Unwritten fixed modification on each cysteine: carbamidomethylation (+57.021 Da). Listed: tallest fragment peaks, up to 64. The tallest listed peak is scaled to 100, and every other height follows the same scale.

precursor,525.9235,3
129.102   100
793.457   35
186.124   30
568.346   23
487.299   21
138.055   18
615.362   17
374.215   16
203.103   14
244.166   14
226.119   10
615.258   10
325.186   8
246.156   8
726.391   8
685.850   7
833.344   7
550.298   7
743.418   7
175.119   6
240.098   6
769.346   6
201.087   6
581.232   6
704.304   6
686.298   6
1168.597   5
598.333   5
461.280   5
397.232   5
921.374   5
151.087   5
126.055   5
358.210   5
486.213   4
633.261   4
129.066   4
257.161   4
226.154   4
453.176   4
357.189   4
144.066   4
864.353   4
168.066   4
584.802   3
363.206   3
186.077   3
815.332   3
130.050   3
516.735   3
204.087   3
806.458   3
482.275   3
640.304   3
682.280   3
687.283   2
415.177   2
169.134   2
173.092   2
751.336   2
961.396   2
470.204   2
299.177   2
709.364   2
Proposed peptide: EM[+15.9949]RAEAEQQLQAR
Match confidence: near certain
Mods: oxidation on M2
Formula: C62H106N22O24S
Error: +1.0 ppm
Share of listed intensity explained: 28%
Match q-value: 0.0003
From protein: Phakinin (BFSP2, Q28177)
Measured neutral mass: 1574.749 Da
Order not fixed by the main ion series: E1-E5
Peak labels:
487.30: y4+
615.36: y5+
374.22: y3+
615.26: b5-H2O+
246.16: y2+
726.39: y6-NH3+
833.34: b7+
743.42: y6+
175.12: y1+
769.35: b7-CH4SO+
704.30: b6+
686.30: b6-H2O+
598.33: y5-NH3+
486.21: b4-H2O+
633.26: b5+
357.19: y3-NH3+
815.33: b7-H2O+
640.30: b6-CH4SO+
687.28: b6-NH3+
415.18: b3-H2O+
961.40: b8+

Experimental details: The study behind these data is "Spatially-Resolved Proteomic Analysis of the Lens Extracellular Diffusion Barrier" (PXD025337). The specimen is from Bos taurus. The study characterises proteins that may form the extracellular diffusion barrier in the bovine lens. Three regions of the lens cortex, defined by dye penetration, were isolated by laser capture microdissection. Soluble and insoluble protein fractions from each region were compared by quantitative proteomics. Conditions of this sample: material: lens cortex (laser capture microdissected). Digestion protease: trypsin. Note that the data were acquired on Q Exactive Plus with HCD fragmentation.